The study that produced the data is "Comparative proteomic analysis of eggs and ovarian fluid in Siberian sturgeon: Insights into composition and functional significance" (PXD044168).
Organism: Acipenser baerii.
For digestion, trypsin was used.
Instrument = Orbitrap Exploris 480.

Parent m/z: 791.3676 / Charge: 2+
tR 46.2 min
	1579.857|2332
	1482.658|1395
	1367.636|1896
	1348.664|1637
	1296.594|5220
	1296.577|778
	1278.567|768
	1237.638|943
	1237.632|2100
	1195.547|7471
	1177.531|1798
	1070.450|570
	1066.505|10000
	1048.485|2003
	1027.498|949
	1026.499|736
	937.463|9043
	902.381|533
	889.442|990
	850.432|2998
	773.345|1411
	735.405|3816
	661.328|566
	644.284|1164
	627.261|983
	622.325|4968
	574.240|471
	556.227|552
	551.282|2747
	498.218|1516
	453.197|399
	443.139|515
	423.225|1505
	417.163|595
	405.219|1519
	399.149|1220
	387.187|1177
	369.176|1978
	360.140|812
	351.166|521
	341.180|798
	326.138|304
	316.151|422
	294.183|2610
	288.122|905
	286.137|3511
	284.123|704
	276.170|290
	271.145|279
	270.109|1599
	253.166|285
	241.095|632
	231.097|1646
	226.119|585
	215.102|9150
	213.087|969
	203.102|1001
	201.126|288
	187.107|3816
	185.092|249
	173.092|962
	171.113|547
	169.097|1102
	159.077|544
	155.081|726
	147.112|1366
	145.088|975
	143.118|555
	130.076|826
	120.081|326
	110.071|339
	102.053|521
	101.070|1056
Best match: VDATEESDLAQEFK
Conf.: 99%
Could also be: none close
Modified residues: none | Calculated monoisotopic mass: 1580.7206 Da | Mass error: +0.0 ppm | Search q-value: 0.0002 | From protein: Protein disulfide-isomerase (EOD39_0113, A0A444UQJ4) | Residues whose order the peaks leave open: none
Ions assigned:
101.070 imm Q
120.081 imm F
147.112 y1
155.081 int AT-18
173.092 int AT
187.107 a2
203.102 int TE-28
213.087 int TE-18
215.102 b2
231.097 int TE
276.170 y2-18
286.137 b3
294.183 y2
316.151 int SDL
360.140 int TEE
369.176 b4-18
387.187 b4
417.163 int DATE
423.225 y3
498.218 b5-18
551.282 y4
622.325 y5
627.261 b6-18
735.405 y6
850.432 y7
937.463 y8
1048.485 y9-18
1066.505 y9
1177.531 y10-18
1195.547 y10
1296.594 y11
1367.636 y12
1482.658 y13